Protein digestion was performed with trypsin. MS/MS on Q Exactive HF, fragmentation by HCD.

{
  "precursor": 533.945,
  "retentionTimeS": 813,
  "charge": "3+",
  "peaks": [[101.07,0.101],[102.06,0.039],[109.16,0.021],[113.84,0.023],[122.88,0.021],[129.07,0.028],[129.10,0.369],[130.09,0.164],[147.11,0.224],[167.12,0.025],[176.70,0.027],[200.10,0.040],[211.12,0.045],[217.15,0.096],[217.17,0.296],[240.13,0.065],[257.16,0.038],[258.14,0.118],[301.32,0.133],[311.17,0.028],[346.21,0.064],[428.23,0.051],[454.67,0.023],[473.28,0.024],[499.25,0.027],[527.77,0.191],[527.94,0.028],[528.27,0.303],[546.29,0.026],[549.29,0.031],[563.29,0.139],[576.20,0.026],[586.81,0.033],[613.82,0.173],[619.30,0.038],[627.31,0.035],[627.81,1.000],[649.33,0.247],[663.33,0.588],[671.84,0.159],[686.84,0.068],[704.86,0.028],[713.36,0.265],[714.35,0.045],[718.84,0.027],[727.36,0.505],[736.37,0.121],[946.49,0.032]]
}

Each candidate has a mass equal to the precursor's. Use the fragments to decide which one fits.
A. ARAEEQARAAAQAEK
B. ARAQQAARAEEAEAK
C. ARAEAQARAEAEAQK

C, sequence ARAEAQARAEAEAQK. Number of matched b and y ions: 9 for A, 4 for B and 12 for C.

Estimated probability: 99%
Fragment ions: 147.11: y1+ | 346.21: y3+ | 546.29: y5+ | 586.81: y11++ | 686.84: y13++ | 428.23: b4+ | 627.31: b6+ | 527.77: b10++ | 563.29: b11++ | 627.81: b12++ | 663.33: b13++ | 727.36: b14++ | 129.10: y1-H2O+ | 130.09: y1-NH3+ | 257.16: y2-H2O+ | 258.14: y2-NH3+ | 211.12: b2-NH3+ | 619.30: b12-NH3++ | 718.84: b14-NH3++ | 527.94: precursor-H2O+++ | 528.27: precursor-NH3+++ | 200.10: int. AQ | 101.07: Imm-Q | 102.06: Imm-E